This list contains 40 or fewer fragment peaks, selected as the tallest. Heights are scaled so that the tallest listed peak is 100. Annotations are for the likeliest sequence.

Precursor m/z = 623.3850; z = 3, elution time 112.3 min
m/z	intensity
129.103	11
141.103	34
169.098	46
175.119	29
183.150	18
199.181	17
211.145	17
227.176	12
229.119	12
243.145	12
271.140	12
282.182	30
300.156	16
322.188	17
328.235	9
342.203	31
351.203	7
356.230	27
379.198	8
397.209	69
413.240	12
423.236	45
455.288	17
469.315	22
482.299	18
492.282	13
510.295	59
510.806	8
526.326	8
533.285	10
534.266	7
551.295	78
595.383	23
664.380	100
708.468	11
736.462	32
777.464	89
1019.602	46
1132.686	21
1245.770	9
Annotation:
  175.12 y1
  322.19 y2
  423.24 y3
  551.30 y4
  664.38 y5
  777.46 y6
  1019.60 y7
  1132.69 y8
  1245.77 y9
  211.15 b2
  282.18 b3
  510.30 b5
  736.46 b7
  533.29 y4-H2O
  534.27 y4-NH3
  492.28 b5-H2O
  183.15 a2
  482.30 a5
  708.47 a7
  141.10 PA-CO internal
  169.10 PA internal
  199.18 LL-CO internal
  227.18 LL internal
  229.12 LD internal
  300.16 ALD internal
  328.24 IK[GG]-CO internal
  342.20 LDL internal
  356.23 IK[GG] internal
  397.21 PALD internal
  413.24 ALDL internal
  455.29 LDLL internal
  469.32 LIK[GG] internal
Ranking:
1. IPALDLLIK[GG]LLQTFR - highly likely
Modified residues: a diglycine remnant of ubiquitin on K9
Theoretical neutral mass: 1867.1295 Da
Backbone bonds with an ion: 12 of 14
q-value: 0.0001

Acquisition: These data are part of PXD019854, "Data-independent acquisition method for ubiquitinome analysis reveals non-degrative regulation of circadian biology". The material is from Homo sapiens. Sample conditions: strain: U2OS; material: cells; treatment: MG132 (proteasome inhibitor); dose: 10 µM; time: 4 h; medium: DMEM with 10% fetal bovine serum; extract: diGly (K-ε-GG) antibody enrichment; fraction: pool P2. Cleavage enzyme: trypsin. Acquisition details: instrument Q Exactive, fragmentation HCD.